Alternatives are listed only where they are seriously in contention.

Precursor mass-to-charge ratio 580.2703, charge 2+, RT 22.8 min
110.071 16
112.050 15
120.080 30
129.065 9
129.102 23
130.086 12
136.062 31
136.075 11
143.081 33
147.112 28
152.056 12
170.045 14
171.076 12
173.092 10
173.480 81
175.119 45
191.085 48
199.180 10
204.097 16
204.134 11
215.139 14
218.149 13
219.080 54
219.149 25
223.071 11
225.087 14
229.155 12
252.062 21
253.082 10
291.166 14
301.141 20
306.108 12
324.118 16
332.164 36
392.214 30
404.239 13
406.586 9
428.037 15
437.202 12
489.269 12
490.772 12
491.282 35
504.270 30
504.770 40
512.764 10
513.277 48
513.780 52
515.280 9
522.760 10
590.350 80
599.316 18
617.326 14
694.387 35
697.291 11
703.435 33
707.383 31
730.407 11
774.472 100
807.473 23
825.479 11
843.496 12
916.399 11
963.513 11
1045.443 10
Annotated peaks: 129.102 is y(1)-H2O, 130.086 is y(1)-NH3, 147.112 is y(1), 191.085 is a(2), 204.134 is y(2), 219.080 is b(2), 291.166 is y(3), 392.214 is y(4), 491.282 is y(5), 590.350 is y(6), 703.435 is y(7), 774.472 is y(8), 843.496 is y(9)-H3PO4
Top candidate: MSS[Phospho]AIVVTSGK
Confidence: 0.80
Other possibilities: MS[Phospho]SAIVVTSGK, 0.10
The doubt is over which residue is modified.
Protein match: Septum site-determining protein MinD (minD, T0DHG8) | Species: Alicyclobacillus acidoterrestris | Measured neutral mass: 1158.526 Da

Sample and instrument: This sample is of Alicyclobacillus acidoterrestris origin. Cells ground in liquid nitrogen, lysed in urea buffer, TCA precipitated, trypsin digested, reduced and alkylated; phosphopeptides enriched; LC-MS/MS on Q Exactive HF. Sample conditions: material: cells; medium: AAM medium. Proteolysis was carried out with trypsin. Instrument: Q Exactive HF, HCD.